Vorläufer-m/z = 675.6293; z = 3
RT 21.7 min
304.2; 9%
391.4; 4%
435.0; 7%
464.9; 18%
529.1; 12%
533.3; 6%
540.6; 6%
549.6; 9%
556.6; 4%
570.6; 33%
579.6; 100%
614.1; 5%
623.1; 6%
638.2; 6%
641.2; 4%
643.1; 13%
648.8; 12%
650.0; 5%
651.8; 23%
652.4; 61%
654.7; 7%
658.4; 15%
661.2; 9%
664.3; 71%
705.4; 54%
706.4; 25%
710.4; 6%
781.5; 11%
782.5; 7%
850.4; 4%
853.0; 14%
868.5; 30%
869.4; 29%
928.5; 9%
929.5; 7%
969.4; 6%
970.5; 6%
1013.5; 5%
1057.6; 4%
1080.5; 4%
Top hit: (tmt)-TYTDAM(ox)QTYN(deam)GNDER
Conf.: 0.85
Other contenders: (tmt)-TYTDAM(ox)QTYNGN(deam)DER [0.10]
Too few site-determining ions to place the modification firmly.
Bond coverage: 8 of 14 | Source protein: Tetraspanin-7 (TSPAN7, P41732) | Species: Homo sapiens | Stretches of unproven order: T1-D4, N10-G11, N12-D13, E14-R15
Interpreted peaks under the best match: 304.2 = y(2) | 435.0 = y(7)^2 | 464.9 = b(6)^2 | 529.1 = b(7)^2 | 533.3 = y(4) | 549.6 = y(9)^2 | 570.6 = b(8)-H2O^2 | 579.6 = b(8)^2 | 623.1 = y(10)^2 | 651.8 = b(9)-H2O^2 | 658.4 = y(11)^2 | 661.2 = b(9)^2 | 705.4 = y(6) | 706.4 = y(6) iso1 | 710.4 = b(4) | 781.5 = b(5) | 782.5 = b(5) iso1 | 850.4 = y(7)-H2O | 868.5 = y(7) | 928.5 = b(6) | 929.5 = b(6) iso1 | 969.4 = y(8) | 1080.5 = y(9)-NH3

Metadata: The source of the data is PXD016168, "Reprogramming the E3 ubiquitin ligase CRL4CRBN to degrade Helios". In terms of species, the sample is from Homo sapiens. Sample details: run type: fraction series; strain: Jurkat; material: cells; health: T-cell acute lymphoblastic leukemia cell line; time: 4 hours; tmt channels: vehicle (DMSO) x3, ALV1 1 µM, ALV2 1 µM; fraction: 21. Cleavage enzyme: trypsin. For these measurements the instrument was Orbitrap Fusion Lumos and fragmentation was done by CID. Fragments were measured at unit resolution, so match them within 0.5 m/z.